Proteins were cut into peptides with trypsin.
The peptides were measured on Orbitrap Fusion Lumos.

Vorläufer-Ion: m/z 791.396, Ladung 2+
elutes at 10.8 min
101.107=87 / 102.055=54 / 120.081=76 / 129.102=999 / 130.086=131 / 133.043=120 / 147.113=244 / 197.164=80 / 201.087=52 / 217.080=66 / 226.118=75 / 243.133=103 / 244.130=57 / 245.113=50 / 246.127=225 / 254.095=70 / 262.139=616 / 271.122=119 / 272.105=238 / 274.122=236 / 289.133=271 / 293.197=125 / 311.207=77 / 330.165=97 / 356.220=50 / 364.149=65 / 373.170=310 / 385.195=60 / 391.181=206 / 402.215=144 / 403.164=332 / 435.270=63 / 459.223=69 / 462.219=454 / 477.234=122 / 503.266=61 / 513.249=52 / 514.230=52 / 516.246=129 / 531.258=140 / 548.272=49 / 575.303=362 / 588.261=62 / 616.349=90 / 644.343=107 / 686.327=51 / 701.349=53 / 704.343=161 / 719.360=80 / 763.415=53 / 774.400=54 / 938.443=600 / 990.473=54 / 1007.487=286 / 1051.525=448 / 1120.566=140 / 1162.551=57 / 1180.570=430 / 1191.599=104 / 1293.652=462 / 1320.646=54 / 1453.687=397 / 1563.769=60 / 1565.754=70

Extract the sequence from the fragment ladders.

The precursor appears at m/z 791.396 with charge 2+; its neutral mass is 1580.777 Da.

Stepping through the y ions from the C-terminus, beginning from water plus a proton (19.018):
y1 147.113: +128.095 = K
y2 262.139: +115.026 = D
y3 391.181: +129.042 = E
y4 462.219: +71.038 = A
y5 575.303: +113.084 = L/I
y6 704.343: +129.040 = E
y8 938.443: +234.100 = a gap that could be A + Y, or F + S, or H + P
y9 1051.525: +113.082 = L/I
y10 1180.570: +129.045 = E
y11 1293.652: +113.082 = L/I
y12 1453.687: +160.035 = C(+57.02)
MH+ minus the last y ion: 128.10 = K

b series, read from the N-terminus, starting from a proton (1.007):
b2 289.133: +288.126 = a gap that could be C(+57.02) + K
b3 402.215: +113.082 = L/I
b4 531.258: +129.043 = E
b5 644.343: +113.085 = L/I
b? 1007.487: +363.144 = an unread stretch
b? 1120.566: +113.079 = L/I
b? 1191.599: +71.033 = A
b? 1320.646: +129.047 = E
From the last b ion up to MH+ less water: 243.13 = a gap that could be D + K, or R + S

Combined: KC(+57.02)LEL{234.100}ELAEDK. These steps give only the mass of each gap. Any L could be I.

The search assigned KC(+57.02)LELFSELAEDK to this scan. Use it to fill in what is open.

- FS: calculated 234.100, observed 234.100
Its calculated mass is 1580.776 Da, and the precursor gives 1580.777.

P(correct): 99%
Peak assignments: 147.113 (y1), 262.139 (y2), 391.181 (y3), 462.219 (y4), 575.303 (y5), 704.343 (y6), 938.443 (y8), 1051.525 (y9), 1180.570 (y10), 1293.652 (y11), 1453.687 (y12), 289.133 (b2), 402.215 (b3), 531.258 (b4), 644.343 (b5), 1007.487 (b8), 1120.566 (b9), 1191.599 (b10), 1320.646 (b11), 129.102 (y1-H2O), 130.086 (y1-NH3), 244.130 (y2-H2O), 245.113 (y2-NH3), 373.170 (y3-H2O), 686.327 (y6-H2O), 1162.551 (y10-H2O), 271.122 (b2-H2O), 272.105 (b2-NH3), 513.249 (b4-H2O), 514.230 (b4-NH3), 101.107 (a1), 503.266 (a4), 616.349 (a5), 201.087 (internal-AE), 217.080 (internal-SE), 243.133 (internal-LE), 246.127 (internal-C(+57.02)L-CO), 274.122 (internal-C(+57.02)L), 330.165 (internal-SEL), 356.220 (internal-LEL), 364.149 (internal-FSE), 403.164 (internal-C(+57.02)LE), 477.234 (internal-ELFS), 516.246 (internal-C(+57.02)LEL), 102.055 (imm(E)), 120.081 (imm(F)), 133.043 (imm(C(cam)))